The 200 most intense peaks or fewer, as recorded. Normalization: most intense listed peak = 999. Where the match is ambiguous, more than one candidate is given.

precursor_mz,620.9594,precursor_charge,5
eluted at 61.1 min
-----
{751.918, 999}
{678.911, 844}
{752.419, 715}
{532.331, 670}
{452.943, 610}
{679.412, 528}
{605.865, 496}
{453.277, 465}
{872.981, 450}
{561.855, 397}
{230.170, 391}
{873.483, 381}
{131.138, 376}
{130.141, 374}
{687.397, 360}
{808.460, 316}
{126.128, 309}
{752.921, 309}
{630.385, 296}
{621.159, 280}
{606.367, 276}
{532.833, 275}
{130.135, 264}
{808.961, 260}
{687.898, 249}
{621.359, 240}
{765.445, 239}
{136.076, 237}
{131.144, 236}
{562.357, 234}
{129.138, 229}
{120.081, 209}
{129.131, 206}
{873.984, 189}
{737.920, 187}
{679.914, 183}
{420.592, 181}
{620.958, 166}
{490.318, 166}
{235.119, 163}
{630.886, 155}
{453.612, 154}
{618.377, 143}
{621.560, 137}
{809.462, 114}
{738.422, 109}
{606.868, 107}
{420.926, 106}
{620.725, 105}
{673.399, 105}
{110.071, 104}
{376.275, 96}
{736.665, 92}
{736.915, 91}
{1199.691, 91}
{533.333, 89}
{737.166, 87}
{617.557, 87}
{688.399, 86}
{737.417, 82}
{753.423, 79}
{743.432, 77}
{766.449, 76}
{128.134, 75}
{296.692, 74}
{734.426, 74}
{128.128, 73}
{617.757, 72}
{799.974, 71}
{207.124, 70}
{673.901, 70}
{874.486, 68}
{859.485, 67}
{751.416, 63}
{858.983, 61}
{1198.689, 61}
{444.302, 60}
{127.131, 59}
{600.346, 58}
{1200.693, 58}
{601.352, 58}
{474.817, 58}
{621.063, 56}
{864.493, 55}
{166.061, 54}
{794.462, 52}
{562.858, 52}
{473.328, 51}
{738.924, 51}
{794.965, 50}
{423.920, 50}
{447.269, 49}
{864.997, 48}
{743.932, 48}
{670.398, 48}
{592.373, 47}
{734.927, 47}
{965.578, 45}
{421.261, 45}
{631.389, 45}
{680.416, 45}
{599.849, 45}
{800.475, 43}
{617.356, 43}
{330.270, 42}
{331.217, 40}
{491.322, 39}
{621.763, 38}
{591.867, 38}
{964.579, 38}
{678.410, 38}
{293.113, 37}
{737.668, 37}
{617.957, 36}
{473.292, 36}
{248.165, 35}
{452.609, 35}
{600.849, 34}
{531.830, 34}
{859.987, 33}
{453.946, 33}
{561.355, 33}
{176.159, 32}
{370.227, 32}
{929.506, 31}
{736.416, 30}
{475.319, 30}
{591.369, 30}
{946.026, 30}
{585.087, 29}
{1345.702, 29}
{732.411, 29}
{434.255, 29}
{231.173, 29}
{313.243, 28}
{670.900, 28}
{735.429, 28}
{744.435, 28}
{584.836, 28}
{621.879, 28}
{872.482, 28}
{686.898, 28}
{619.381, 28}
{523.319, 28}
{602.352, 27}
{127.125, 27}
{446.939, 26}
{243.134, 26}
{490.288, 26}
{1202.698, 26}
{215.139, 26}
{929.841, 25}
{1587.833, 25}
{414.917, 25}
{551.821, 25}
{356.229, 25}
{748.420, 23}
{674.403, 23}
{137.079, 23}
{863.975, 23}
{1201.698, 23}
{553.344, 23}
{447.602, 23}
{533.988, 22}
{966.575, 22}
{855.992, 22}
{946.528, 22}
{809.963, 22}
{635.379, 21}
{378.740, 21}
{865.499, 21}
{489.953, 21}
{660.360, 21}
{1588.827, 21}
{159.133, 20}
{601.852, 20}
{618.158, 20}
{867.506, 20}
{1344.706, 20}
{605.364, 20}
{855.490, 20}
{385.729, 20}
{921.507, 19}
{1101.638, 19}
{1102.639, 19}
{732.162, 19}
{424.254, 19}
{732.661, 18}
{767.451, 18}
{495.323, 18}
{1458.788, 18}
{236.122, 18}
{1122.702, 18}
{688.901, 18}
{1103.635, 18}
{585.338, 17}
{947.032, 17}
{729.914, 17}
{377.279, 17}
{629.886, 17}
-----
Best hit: [TMT6plex]-TIFK[TMT6plex]DFYELEPHK[TMT6plex]FQNK[TMT6plex]
ID confidence: secure, 99%
Alternative assignments: -
Modified residues: a TMT 6/10/11-plex tag on the N-terminus, a TMT 6/10/11-plex tag on K4, a TMT 6/10/11-plex tag on K13 and a TMT 6/10/11-plex tag on K17
Formula: C136[13C]16H230N28[15N]4O36
Precursor mass error: +1.2 ppm
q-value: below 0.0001
Measured neutral mass: 3099.761 Da
Peak annotations: 110.071 Imm-H, 120.081 Imm-F, 126.128 tag reporter, 127.125 tag reporter, 127.131 tag reporter, 128.128 tag reporter, 128.134 tag reporter, 129.131 tag reporter, 129.138 tag reporter, 130.135 tag reporter, 130.141 tag reporter, 131.138 tag reporter, 131.144 tag reporter, 136.076 Imm-Y, 137.079 Imm-Y iso1, 207.124 PH-CO internal, 215.139 EL-CO internal, 230.170 intact tag, 231.173 intact tag iso1, 235.119 PH internal, 236.122 PH internal iso1, 243.134 EL internal, 293.113 YE internal, 331.217 b1, 376.275 y1, 377.279 y1 iso1, 420.592 y6+++, 420.926 y6+++ iso1, 421.261 y6+++ iso2, 444.302 b2, 452.943 y7+++, 453.277 y7+++ iso1, 453.612 y7+++ iso2, 453.946 y7+++ iso3, 473.292 y2-NH3, 474.817 b4++, 475.319 b4++ iso1, 490.318 y2, 491.322 y2 iso1, 495.323 HK[TMT6plex] internal, 532.331 b5++, 532.833 b5++ iso1, 533.333 b5++ iso2, 553.344 y5-NH3++, 561.855 y5++, 562.357 y5++ iso1, 562.858 y5++ iso2, 591.369 b3, 592.373 PHK[TMT6plex] internal, 605.865 b6++, 606.367 b6++ iso1, 606.868 b6++ iso2, 617.356 precursor-H2O^5, 617.557 precursor-NH3^5, 617.757 precursor-NH3^5 iso1, 617.957 precursor-NH3^5 iso2, 618.158 precursor-NH3^5 iso3, 618.377 y3, 619.381 y3 iso1, 620.958 precursor^5, 621.159 precursor^5 iso1, 621.359 precursor^5 iso2, 621.560 precursor^5 iso3, 630.385 y6++, 630.886 y6++ iso1, 631.389 y6++ iso2, 660.360 b12+++, 670.398 y7-NH3++, 670.900 y7-NH3++ iso1, 678.911 y7++, 679.412 y7++ iso1, 679.914 y7++ iso2, 680.416 y7++ iso3, 687.397 b7++, 687.898 b7++ iso1, 688.399 b7++ iso2, 688.901 b7++ iso3, 734.426 y8-H2O++, 734.927 y8-H2O++ iso1, 735.429 y8-H2O++ iso2, 743.432 y8++, 743.932 y8++ iso1, 744.435 y8++ iso2, 748.420 y4-NH3, 751.918 b8++, 752.419 b8++ iso1, 752.921 b8++ iso2, 753.423 b8++ iso3, 765.445 y4, 766.449 y4 iso1, 767.451 y4 iso2, 799.974 y9++, 800.475 y9++ iso1, 808.460 b9++, 808.961 b9++ iso1, 809.462 b9++ iso2, 809.963 b9++ iso3, 855.490 y10-H2O++, 855.992 y10-H2O++ iso1, 863.975 b10-H2O++, 864.493 y10++, 864.997 y10++ iso1, 865.499 y10++ iso2, 867.506 PHK[TMT6plex]FQ internal, 872.981 b10++, 873.483 b10++ iso1, 873.984 b10++ iso2, 874.486 b10++ iso3, 921.507 b11++, 946.026 y11++, 946.528 y11++ iso1, 947.032 y11++ iso2, 1122.702 y5

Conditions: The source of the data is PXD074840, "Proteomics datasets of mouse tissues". The sample material stems from Mus musculus. Sample conditions: strain: C57BL/6N; sex: male and female mixed in TMT set. Digestion enzyme: trypsin. The fragmentation method was HCD, and the measurements were made on Orbitrap Exploris 240.